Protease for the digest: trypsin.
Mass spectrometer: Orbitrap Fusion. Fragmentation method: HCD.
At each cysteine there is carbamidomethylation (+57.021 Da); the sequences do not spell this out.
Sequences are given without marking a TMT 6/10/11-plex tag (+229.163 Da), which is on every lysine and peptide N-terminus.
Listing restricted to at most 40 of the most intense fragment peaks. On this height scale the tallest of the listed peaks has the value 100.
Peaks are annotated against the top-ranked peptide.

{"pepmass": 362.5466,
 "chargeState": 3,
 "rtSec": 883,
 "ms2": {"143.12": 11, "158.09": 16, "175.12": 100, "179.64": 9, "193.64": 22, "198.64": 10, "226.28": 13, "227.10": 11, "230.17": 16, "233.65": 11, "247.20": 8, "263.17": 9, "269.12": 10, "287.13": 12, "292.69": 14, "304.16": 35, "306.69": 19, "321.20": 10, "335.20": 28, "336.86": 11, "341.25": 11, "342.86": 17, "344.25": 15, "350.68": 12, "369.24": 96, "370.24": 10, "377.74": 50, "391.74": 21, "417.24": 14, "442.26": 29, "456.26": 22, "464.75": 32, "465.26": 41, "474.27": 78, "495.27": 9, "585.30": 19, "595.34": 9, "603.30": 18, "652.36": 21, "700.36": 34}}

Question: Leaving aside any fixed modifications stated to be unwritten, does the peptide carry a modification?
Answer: No modifications to list.

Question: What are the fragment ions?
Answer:
158.09 → y1-NH3
175.12 → y1
193.64 → b1++
227.10 → int. PE
230.17 → whole tag
233.65 → b2-NH3++
287.13 → y2-NH3
304.16 → y2
306.69 → b3++
335.20 → b4++
350.68 → y6++
391.74 → b5++
417.24 → y3
456.26 → b6++
474.27 → y4
585.30 → y5-H2O
595.34 → b3-NH3
603.30 → y5
652.36 → b4-NH3
700.36 → y6

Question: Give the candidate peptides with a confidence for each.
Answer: RPEGIER - confident

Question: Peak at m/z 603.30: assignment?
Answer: m/z 603.30 is due to y5, that is, the last 5 residues (EGIER), charge 1+.